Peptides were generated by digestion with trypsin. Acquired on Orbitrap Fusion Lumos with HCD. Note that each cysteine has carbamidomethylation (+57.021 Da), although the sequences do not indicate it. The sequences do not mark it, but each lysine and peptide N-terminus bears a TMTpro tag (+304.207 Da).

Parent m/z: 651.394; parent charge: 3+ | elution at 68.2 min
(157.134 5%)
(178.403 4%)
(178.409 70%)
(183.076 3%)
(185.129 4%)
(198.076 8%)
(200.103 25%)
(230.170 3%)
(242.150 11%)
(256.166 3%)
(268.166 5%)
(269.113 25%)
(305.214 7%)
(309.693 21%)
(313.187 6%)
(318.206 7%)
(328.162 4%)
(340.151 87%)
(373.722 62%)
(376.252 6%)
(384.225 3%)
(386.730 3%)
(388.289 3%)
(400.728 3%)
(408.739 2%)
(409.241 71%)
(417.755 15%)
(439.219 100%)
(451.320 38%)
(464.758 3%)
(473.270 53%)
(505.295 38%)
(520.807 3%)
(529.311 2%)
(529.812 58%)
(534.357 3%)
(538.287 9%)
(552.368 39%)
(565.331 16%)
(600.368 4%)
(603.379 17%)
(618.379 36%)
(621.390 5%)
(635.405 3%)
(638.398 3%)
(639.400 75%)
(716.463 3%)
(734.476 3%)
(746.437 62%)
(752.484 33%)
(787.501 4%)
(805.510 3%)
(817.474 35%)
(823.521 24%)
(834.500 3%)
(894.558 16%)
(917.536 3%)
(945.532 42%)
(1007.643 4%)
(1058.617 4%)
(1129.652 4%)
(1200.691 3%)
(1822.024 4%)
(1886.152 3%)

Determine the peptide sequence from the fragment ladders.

Precursor at m/z 651.394 and 3+, hence neutral mass 1951.160 Da.

y ions in order from the C-terminus, measured from water plus a proton (19.018):
y1 451.320: +432.302 = K(+304.21)
y2 552.368: +101.048 = T
y3 639.400: +87.032 = S
y4 752.484: +113.084 = L/I
y5 823.521: +71.037 = A
y6 894.558: +71.037 = A
y7 1007.643: +113.085 = L/I
Subtracting the last y ion from MH+: 944.52 = a gap, not read here

The b ladder begins at 1.007 (a proton) and is read from the N-terminus:
b1 376.252: +375.245 = A with the terminal +304.21
b2 505.295: +129.043 = E
b3 618.379: +113.084 = L/I
b4 746.437: +128.058 = Q
b5 817.474: +71.037 = A
b6 945.532: +128.058 = Q
b7 1058.617: +113.085 = L/I
b8 1129.652: +71.035 = A
b9 1200.691: +71.039 = A

The sequence assigned to this spectrum is AELQAQLAALSTK, and its computed mass is 1951.160 Da. The masses do not tell L from I, so that choice is not read from the ladders.

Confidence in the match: 0.99
Assigned peaks: {"y3": 639.40, "b4": 746.44, "b6": 945.53, "y2": 552.37, "b2": 505.30, "y1": 451.32, "b3": 618.38, "b5": 817.47, "y4": 752.48, "y5": 823.52, "y6": 894.56, "cleaved tag": 305.21, "internal-LQA": 313.19, "b1": 376.25, "y3-H2O": 621.39, "b7": 1058.62, "internal-QAQ": 328.16, "b8": 1129.65, "b3-H2O": 600.37, "y7": 1007.64, "a6": 917.54, "y2-H2O": 534.36, "y4-H2O": 734.48, "b9": 1200.69, "internal-LAA": 256.17, "y5-H2O": 805.51, "internal-AQLA": 384.23}